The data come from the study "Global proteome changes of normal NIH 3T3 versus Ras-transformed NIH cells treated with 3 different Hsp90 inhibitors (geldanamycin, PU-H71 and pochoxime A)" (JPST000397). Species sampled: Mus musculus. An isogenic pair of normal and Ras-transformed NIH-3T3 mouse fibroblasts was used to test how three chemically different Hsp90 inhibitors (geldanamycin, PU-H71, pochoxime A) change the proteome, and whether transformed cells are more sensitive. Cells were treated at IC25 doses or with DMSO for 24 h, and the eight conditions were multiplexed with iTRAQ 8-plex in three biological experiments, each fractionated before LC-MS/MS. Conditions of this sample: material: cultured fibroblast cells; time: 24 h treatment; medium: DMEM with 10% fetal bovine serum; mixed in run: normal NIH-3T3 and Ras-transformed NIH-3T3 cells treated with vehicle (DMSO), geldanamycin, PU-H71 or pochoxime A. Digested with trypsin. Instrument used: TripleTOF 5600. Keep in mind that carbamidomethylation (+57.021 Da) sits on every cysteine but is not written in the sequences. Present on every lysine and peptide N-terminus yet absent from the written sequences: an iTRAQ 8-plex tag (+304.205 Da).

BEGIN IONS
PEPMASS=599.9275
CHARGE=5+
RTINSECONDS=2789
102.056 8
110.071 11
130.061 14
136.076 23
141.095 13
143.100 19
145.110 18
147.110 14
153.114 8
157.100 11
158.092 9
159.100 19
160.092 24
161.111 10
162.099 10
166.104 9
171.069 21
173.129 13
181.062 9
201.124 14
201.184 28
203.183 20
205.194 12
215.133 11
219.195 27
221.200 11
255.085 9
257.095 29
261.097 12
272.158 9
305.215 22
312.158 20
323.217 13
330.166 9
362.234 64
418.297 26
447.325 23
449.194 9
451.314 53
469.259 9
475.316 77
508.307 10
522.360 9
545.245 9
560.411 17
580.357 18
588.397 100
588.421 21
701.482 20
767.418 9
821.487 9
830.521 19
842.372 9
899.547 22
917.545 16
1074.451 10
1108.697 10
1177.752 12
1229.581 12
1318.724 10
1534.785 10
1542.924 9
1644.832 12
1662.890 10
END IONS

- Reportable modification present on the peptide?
  No, there is none to report.

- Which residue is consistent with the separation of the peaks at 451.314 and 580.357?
  The peaks are 129.043 apart, matching glutamate (E) with residue mass 129.043.

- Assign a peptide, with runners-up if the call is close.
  {"GLLIESLATMETDNRPELQEK": "99%"}

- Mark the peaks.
  272.158,internal SLA
330.166,internal IES
362.234,b_1
447.325,a_2
451.314,y_1
475.316,b_2
560.411,a_3
580.357,y_2
588.397,b_3
701.482,b_4
767.418,y_10++
821.487,y_4
830.521,b_5
899.547,b_6-H2O
917.545,b_6
1644.832,y_11-H2O

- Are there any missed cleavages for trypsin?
  None present.

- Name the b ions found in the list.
  b1, b2, b3, b4, b5 and b6.